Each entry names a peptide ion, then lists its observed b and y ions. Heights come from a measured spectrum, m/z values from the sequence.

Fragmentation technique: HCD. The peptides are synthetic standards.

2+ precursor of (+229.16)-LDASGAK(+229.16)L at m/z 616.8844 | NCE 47
343.254 260 b1
458.281 999 b2
489.360 170 y2
529.318 200 b3
551.337 20 b7²⁺
560.397 40 y3
616.350 180 b4
617.418 150 y4
673.372 230 b5
704.450 100 y5
744.409 110 b6
775.488 160 y6
890.514 80 y7

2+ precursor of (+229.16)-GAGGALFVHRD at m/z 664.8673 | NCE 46
287.192 150 b1
290.146 110 y2
358.229 80 b2
415.250 70 b3
427.205 60 y3
472.272 300 b4
526.273 60 y4
543.309 999 b5
656.393 929 b6
673.342 50 y5
786.426 40 y6
803.461 460 b7
857.463 30 y7
902.530 90 b8
971.506 50 y9
1042.543 30 y10

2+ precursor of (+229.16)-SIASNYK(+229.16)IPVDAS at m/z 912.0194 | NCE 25
488.235 250 y5
611.863 83 b7²⁺
668.405 749 b8²⁺
766.466 250 b10²⁺
823.980 999 b11²⁺
859.498 333 b12²⁺
1335.804 83 b8

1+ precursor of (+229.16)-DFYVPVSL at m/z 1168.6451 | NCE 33
219.134 10 y2
345.197 120 b1
415.255 50 y4
492.266 290 b2
514.324 10 y5
655.329 999 b3
754.397 639 b4
851.450 30 b5
950.518 40 b6
1037.551 10 b7

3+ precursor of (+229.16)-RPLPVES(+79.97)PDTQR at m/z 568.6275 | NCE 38
175.119 999 y1
193.639 80 b1²⁺
242.166 20 b2²⁺
298.708 190 b3²⁺
303.178 90 y2
308.656 80 y5²⁺
347.234 390 b4²⁺
386.271 120 b1
396.768 350 b5²⁺
404.225 999 y3
461.290 529 b6²⁺
483.324 30 b2
519.252 90 y4
554.737 20 y9²⁺
596.408 80 b3
616.305 729 y5
650.829 40 b9²⁺
765.382 20 b11²⁺
792.529 50 b5
921.572 30 b6

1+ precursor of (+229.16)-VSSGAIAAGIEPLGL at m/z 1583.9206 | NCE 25
329.239 30 b1
399.260 80 y4
416.271 30 b2
503.303 30 b3
528.303 30 y5
560.324 20 b4
631.361 100 b5
744.445 300 b6
769.445 30 y8
815.482 330 b7
840.483 30 y9
886.520 420 b8
943.541 180 b9
953.567 20 y10
1056.625 430 b10
1168.657 10 y13
1185.668 999 b11
1255.689 30 y14
1282.720 30 b12
1395.804 170 b13
1452.826 70 b14

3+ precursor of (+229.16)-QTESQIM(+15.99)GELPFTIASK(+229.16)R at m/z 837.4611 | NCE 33
175.119 200 y1
358.229 333 b1
402.269 67 y5²⁺
459.276 133 b2
574.853 999 y8²⁺
588.319 266 b3
631.395 466 y9²⁺
675.351 133 b4
690.446 133 y4
724.427 133 y11²⁺
803.410 599 b5
904.578 67 y6
916.494 400 b6
1148.699 599 y8
1249.593 67 b9
1362.677 67 b10

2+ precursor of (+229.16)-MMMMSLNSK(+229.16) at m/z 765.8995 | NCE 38
361.211 460 b1
376.276 999 y1
463.308 240 y2
492.251 340 b2
577.351 260 y3
623.292 340 b3
690.435 160 y4
754.332 200 b4
777.467 220 y5
841.364 220 b5
908.507 160 y6
954.448 100 b6
1039.548 120 y7
1068.491 100 b7
1170.588 100 y8

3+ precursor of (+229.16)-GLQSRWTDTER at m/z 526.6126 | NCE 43
175.119 999 y1
287.192 210 b1
304.162 70 y2
386.237 180 b5²⁺
400.276 340 b2
405.209 669 y3
479.277 10 b6²⁺
520.236 110 y4
525.752 20 y8²⁺
528.334 190 b3
529.801 40 b7²⁺
587.314 410 b8²⁺
589.781 10 y9²⁺
615.366 70 b4
621.284 160 y5
637.838 40 b9²⁺
646.323 20 y10²⁺
702.359 60 b10²⁺
807.363 120 y6

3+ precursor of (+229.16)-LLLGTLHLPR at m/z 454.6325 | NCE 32
175.119 150 y1
261.661 819 y4²⁺
272.172 440 y2
318.203 140 y5²⁺
343.254 180 b1
368.727 40 y6²⁺
385.256 609 y3
397.238 60 y7²⁺
453.780 20 y8²⁺
456.338 500 b2
489.321 110 b7²⁺
510.322 20 y9²⁺
522.315 999 y4
545.863 20 b8²⁺
569.422 250 b3
626.444 430 b4
635.399 200 y5
727.492 609 b5
736.446 50 y6
793.468 170 y7
840.576 270 b6
906.552 30 y8
1019.636 10 y9